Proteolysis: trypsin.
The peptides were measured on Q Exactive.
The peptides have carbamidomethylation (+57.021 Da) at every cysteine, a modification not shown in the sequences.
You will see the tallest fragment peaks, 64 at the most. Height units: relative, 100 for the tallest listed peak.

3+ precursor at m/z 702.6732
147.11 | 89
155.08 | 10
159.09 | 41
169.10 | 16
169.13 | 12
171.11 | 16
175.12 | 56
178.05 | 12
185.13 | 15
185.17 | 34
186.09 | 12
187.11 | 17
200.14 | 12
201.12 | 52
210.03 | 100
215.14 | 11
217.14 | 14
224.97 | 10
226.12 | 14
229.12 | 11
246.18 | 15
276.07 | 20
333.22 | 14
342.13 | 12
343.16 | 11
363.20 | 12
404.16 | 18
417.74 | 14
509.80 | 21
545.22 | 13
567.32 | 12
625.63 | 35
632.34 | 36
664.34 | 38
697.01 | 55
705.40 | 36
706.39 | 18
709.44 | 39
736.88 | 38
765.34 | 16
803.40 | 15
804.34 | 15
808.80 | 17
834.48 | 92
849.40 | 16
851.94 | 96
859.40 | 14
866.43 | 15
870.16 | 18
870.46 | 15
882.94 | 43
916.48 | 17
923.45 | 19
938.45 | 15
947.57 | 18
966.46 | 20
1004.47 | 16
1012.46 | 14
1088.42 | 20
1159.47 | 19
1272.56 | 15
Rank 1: CDKPDELDDAIKEMISVK (0.99)
PTMs: only the fixed ones
Calculated monoisotopic mass: 2105.0021 Da
Intensity explained: 40%
Cleavages seen: 12 of 17
Interpreted peaks: 147.11 (y(1) +K); 246.18 (y(2) +V); 333.22 (y(3) +S); 706.39 (y(6) +EMI); 834.48 (y(7) +K); 417.74 (y(7)++); 947.57 (y(8) +I); 509.80 (y(9)++ +A); 567.32 (y(10)++ +D); 803.40 (y(14)++); 851.94 (y(15)++ +P); 276.07 (b(2) +CD); 404.16 (b(3) +K); 1088.42 (b(9)); 1159.47 (b(10) +A); 1272.56 (b(11) +I); 765.34 (b(13)++ +KE); 215.14 (y(4)-NH3++); 736.88 (y(13)-H2O++); 697.01 (p-NH3+++); 342.13 (internal-PDE)